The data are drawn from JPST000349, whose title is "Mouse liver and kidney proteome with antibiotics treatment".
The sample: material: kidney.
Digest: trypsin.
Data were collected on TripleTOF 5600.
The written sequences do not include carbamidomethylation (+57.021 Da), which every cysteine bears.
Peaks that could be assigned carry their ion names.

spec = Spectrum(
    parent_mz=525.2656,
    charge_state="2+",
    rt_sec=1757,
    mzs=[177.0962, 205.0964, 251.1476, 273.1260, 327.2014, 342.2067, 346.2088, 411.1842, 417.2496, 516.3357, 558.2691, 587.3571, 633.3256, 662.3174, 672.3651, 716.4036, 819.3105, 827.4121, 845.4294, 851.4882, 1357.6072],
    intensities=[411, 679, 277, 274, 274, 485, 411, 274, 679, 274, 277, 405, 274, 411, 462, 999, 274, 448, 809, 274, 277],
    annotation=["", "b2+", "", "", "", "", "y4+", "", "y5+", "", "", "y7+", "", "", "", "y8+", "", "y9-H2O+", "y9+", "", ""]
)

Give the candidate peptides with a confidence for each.
GFEEAVAAGAK
ID confidence: very high, 99%

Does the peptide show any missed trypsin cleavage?
No missed cleavages.

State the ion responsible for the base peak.
It is y8+ at m/z 716.4036: the last 8 residues (EAVAAGAK), charge 1+.

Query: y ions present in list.
y4, y5, y7, y8 and y9.

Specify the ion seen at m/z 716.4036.
The signal at m/z 716.4036 is annotated y8+: the last 8 residues (EAVAAGAK), charge 1+.